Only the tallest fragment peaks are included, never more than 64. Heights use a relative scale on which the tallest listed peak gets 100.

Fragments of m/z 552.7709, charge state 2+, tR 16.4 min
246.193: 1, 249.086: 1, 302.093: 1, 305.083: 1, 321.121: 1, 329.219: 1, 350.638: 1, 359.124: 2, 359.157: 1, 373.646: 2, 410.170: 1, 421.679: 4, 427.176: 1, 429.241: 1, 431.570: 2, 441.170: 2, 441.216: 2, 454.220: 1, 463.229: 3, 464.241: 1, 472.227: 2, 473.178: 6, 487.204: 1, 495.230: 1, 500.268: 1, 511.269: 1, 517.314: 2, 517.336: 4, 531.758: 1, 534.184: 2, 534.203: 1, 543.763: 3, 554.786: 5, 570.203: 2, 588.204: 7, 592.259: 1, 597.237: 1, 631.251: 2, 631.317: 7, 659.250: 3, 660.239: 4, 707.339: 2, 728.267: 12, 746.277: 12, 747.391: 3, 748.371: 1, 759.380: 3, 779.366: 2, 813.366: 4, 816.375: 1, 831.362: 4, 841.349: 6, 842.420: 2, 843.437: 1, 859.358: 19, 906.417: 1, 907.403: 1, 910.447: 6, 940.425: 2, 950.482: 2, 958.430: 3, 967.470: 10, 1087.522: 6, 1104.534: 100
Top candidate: HGYDDASLVK 99%
Chemical formula: C48H73N13O17; Monoisotopic mass: 1103.5247 Da; Mass error: +2.3 ppm; Intensity explained: 71%; Precursor neutral mass: 1103.527 Da
What each peak is:
ion	m/z
b6-H2O++	321.12
b7++	373.65
b4	473.18
y5	517.34
parent-H2O++	543.76
b5-H2O	570.20
b5	588.20
a6	631.25
b6	659.25
b7-H2O	728.27
b7	746.28
y7	747.39
a8	831.36
b8-H2O	841.35
b8	859.36
y8	910.45
b9-H2O	940.43
b9	958.43
y9	967.47
parent	1104.53

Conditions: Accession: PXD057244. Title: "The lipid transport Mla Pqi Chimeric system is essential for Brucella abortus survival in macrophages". Origin (species): Brucella abortus. Digestion enzyme: trypsin. Which instrument? timsTOF Pro.